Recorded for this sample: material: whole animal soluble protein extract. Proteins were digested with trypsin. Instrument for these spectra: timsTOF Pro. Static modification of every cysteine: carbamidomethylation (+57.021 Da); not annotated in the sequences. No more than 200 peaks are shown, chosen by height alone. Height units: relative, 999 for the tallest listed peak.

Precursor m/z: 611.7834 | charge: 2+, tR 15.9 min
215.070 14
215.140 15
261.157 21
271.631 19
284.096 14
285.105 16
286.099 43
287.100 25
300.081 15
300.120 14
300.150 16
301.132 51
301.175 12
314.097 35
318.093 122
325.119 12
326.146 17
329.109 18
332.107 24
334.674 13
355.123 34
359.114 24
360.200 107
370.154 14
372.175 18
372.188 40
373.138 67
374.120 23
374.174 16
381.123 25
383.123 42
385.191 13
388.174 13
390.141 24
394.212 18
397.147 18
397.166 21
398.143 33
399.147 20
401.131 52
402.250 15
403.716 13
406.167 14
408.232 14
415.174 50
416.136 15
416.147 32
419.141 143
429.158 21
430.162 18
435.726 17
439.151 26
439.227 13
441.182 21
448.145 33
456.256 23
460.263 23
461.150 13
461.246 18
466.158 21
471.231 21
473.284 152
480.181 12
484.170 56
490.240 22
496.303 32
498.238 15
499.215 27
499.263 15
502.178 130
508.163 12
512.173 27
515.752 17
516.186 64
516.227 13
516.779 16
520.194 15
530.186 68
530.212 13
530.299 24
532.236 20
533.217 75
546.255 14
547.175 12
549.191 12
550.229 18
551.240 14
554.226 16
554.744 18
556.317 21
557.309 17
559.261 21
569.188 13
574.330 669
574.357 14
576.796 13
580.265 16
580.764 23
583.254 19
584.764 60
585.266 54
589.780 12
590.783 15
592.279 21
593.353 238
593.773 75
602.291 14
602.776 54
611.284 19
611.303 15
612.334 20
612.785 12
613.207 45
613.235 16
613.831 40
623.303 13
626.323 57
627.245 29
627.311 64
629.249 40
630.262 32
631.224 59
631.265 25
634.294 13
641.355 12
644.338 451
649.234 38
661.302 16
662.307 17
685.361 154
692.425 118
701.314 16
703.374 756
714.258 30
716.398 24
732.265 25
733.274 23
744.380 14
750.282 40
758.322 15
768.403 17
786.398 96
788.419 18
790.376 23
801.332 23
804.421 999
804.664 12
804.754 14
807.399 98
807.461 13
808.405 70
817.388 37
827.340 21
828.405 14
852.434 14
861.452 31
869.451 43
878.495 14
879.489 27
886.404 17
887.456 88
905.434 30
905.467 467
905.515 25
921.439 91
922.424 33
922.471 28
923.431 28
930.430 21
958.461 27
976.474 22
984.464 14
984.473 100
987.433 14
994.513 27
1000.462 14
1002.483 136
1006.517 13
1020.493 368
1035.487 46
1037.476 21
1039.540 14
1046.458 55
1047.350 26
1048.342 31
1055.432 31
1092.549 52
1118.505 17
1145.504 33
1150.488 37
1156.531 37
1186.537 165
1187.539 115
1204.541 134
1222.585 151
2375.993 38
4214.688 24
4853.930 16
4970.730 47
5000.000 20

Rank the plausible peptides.
SDDTTETLNAR
Posterior probability: 99%
Other candidates: none close

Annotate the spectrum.
804.421 [y7+], 703.374 [y6+], 574.330 [y5+], 905.467 [y8+], 1020.493 [y9+], 685.361 [y6-H2O+], 473.284 [y4+], 419.141 [b4+], 1002.483 [y9-H2O+], 502.178 [b5-H2O+], 318.093 [b3+], 360.200 [y3+], 887.456 [y8-H2O+], 631.224 [b6-H2O+], 602.776 [p-H2O++], 401.131 [b4-H2O+], 750.282 [b7+], 649.234 [b6+], 314.097 [internal DDT-H2O], 732.265 [b7-H2O+], 332.107 [internal DDT], 456.256 [y4-NH3+], 733.274 [b7-H2O+ M+1], 559.261 [y10-H2O++], 556.317 [y5-H2O+], 557.309 [y5-NH3+], 1118.505 [y10-NH3+], 520.194 [b5+], 215.140 [internal TL], 300.081 [b3-H2O+]

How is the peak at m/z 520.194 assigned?
m/z 520.194 is b5+: the first 5 residues (SDDTT), charge 1+.

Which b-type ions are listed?
b3, b4, b5, b6 and b7.

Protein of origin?
Adenylate kinase active site lid domain-containing protein (QVE165_LOCUS26452, A0A814XDE4, Adineta steineri), residues 219 to 229 (other genes whose proteins hold it: 3).

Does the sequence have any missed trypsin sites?
The peptide contains none.